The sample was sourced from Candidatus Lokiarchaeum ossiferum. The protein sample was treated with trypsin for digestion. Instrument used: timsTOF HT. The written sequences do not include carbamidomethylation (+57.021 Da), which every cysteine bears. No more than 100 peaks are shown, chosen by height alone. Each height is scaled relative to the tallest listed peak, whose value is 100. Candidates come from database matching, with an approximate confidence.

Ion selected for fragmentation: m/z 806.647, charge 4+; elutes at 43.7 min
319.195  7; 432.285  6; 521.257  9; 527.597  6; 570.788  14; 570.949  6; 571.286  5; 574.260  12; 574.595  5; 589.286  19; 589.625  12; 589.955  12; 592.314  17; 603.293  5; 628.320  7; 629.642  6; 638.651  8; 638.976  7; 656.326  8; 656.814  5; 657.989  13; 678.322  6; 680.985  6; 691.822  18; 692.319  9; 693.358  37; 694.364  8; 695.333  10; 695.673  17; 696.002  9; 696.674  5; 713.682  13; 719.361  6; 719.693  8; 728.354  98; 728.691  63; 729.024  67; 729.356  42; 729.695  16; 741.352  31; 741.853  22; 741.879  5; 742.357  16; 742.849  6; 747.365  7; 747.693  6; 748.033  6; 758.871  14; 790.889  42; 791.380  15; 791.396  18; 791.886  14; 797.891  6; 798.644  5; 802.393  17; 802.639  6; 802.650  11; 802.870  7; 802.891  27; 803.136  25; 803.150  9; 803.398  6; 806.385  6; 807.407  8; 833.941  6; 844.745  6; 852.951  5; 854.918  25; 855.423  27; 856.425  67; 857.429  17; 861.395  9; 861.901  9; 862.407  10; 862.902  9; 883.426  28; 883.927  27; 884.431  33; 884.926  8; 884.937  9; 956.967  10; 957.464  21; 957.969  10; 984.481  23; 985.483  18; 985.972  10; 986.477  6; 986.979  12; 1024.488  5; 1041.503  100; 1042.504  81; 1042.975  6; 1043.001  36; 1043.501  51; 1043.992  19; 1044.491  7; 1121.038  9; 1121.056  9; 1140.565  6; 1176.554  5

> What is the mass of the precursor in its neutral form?
Result 3222.559 Da; calc: (m/z − 1.00728) × 4.

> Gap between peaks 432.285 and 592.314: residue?
The spacing of 160.029 matches cysteine (C) with carbamidomethylation, whose residue mass is 160.031.

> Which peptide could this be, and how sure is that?
RHNMKPEECTVVVQGFGNVGQYTCLTAK (0.99)

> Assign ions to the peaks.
{"319.195": "y3 +TAK", "432.285": "y4 +L", "592.314": "y5 +C", "693.358": "y6 +T", "856.425": "y7 +Y", "984.481": "y8 +Q", "1041.503": "y9 +G", "521.257": "y9(2+)", "1140.565": "y10 +V", "570.788": "y10(2+)", "656.326": "y12(2+) +GN", "691.822": "b11(2+)", "741.352": "b12(2+) +V", "790.889": "b13(2+) +V", "527.597": "b13(3+)", "854.918": "b14(2+) +Q", "883.426": "b15(2+) +G", "589.286": "b15(3+)", "956.967": "b16(2+) +F", "695.333": "b18(3+) +GN", "728.354": "b19(3+) +V", "747.365": "b20(3+) +G", "1024.488": "y9-17", "802.393": "prec-17(4+)", "571.286": "y10(2+) 13C", "589.625": "b15(3+) 13C", "589.955": "b15(3+) 13C2", "692.319": "b11(2+) 13C", "694.364": "y6 13C", "695.673": "b18(3+) 13C", "696.002": "b18(3+) 13C2", "728.691": "b19(3+) 13C", "729.024": "b19(3+) 13C2", "729.356": "b19(3+) 13C3", "741.853": "b12(2+) 13C", "742.357": "b12(2+) 13C2", "747.693": "b20(3+) 13C", "748.033": "b20(3+) 13C2", "791.396": "b13(2+) 13C", "802.639": "prec-17(4+) 13C", "802.650": "prec-17(4+) 13C", "855.423": "b14(2+) 13C", "857.429": "y7 13C", "883.927": "b15(2+) 13C", "884.431": "b15(2+) 13C2", "884.926": "b15(2+) 13C3", "884.937": "b15(2+) 13C3", "957.464": "b16(2+) 13C", "957.969": "b16(2+) 13C2", "985.483": "y8 13C", "1042.504": "y9 13C", "1043.501": "y9 13C2"}

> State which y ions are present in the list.
y3, y4, y5, y6, y7, y8, y9, y10 and y12.